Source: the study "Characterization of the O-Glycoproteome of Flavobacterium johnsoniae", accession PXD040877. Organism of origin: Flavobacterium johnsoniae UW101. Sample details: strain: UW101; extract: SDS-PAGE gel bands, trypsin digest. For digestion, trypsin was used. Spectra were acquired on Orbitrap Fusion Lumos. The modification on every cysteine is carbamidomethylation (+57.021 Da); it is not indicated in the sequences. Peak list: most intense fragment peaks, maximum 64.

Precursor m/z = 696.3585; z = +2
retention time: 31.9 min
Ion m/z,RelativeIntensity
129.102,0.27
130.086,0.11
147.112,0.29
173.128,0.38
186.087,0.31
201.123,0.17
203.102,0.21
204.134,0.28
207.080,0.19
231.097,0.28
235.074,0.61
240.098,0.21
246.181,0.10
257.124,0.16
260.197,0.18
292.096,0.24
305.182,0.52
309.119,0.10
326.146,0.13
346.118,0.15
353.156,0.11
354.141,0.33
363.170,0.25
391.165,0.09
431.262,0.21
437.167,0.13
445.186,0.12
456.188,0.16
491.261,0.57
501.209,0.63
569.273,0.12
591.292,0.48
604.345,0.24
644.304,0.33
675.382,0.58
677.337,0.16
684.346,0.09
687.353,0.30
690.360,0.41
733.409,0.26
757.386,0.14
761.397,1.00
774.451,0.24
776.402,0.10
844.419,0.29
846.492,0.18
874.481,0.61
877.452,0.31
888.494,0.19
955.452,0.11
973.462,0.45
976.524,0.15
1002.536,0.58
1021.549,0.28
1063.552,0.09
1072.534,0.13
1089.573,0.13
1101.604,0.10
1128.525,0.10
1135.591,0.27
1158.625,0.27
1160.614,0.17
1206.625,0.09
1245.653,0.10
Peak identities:
- 129.102: y1-H2O
- 130.086: y1-NH3
- 147.112: y1
- 186.087: b2
- 240.098: b3-NH3
- 246.181: y2
- 257.124: b3
- 346.118: internal CGQ
- 353.156: b4-H2O
- 354.141: b4-NH3
- 431.262: y4
- 445.186: internal VCGQ
- 501.209: b5-NH3
- 591.292: y5
- 684.346: b7-H2O
- 687.353: parent-H2O^2
- 690.360: y6
- 761.397: y7
- 874.481: y8
- 1021.549: y9
- 1128.525: b11-H2O
- 1135.591: y10
- 1206.625: y11
Hits:
- QGANFLAVCGQVK | 99%
PTMs: only the fixed ones
Chemical formula: C60H98N18O18S
Monoisotopic mass: 1390.7027 Da
Share of listed intensity explained: 40%
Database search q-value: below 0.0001
From protein: Elongation factor G (fusA, A5FMY3)
Residues: 151-163
Organism: Flavobacterium johnsoniae
Observed mass: 1390.702 Da
Probably mixed in: M(ox)SGVNNVALWTGK, 2+, precursor 696.85. Ions: y2 204.134, b2 235.074, b3 292.096, y3 305.182, b4 391.165, y4 491.261, y5 604.345, y6 675.382, y7 774.451, y8 888.494, y9 1002.536, y10 1101.604, y11 1158.625, y12 1245.653